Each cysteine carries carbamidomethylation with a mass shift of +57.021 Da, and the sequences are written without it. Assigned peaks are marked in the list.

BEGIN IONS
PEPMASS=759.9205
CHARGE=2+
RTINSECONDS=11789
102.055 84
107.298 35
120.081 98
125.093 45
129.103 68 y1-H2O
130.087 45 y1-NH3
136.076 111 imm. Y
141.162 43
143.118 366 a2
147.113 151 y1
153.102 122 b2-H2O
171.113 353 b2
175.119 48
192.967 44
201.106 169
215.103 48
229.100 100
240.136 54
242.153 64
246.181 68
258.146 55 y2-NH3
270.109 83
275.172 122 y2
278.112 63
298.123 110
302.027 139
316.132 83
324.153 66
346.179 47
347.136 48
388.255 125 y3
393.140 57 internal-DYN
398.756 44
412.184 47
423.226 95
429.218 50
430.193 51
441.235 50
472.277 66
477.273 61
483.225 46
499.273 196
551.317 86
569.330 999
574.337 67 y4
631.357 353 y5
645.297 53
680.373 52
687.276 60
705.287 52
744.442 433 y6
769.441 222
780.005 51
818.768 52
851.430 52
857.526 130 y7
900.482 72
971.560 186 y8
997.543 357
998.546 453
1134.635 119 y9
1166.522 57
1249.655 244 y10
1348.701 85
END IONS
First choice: GIVDYNIIGWLQK (99%)
Monoisotopic mass: 1517.8242 Da
Error: +1.5 ppm
Intensity explained: 39%
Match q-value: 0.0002
Protein: Myosin-7 (MYH7, P12883)
Protein positions: 584-596
Precursor neutral mass: 1517.826 Da
Peptide ends: one end was not made by the enzyme

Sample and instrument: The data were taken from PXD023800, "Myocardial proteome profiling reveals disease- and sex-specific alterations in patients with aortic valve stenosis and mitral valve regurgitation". The analysed material came from Homo sapiens. Sample conditions: run type: pooled QC; method: Q Exactive HF-X, label-free data-dependent acquisition, unfractionated. Protease: trypsin. Dissociation method: HCD.